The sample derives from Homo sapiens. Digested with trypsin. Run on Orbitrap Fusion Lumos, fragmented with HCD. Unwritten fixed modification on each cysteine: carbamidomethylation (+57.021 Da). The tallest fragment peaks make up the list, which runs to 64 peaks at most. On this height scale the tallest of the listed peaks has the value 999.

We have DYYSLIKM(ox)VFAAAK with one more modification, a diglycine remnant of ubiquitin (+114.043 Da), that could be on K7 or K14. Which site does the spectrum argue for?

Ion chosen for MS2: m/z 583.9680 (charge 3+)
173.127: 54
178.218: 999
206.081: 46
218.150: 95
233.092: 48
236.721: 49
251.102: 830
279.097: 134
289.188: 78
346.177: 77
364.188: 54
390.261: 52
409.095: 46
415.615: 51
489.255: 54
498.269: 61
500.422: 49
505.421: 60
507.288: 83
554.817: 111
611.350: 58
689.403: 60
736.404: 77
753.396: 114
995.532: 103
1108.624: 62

DYYSLIK(gg)M(ox)VFAAAK, with K7 as the site. Fits K7, not K14: y2 at 218.150, y5 at 507.288 and y7 at 753.396.

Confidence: 0.99
Ion assignments: {"y2": 218.150, "y3": 289.188, "y5": 507.288, "y7": 753.396, "y8": 995.532, "y8^2": 498.269, "y9": 1108.624, "y9^2": 554.817, "y10^2": 611.350, "y12^2": 736.404, "b2": 279.097, "a2": 251.102, "int YSL-H2O": 346.177, "int YSL": 364.188}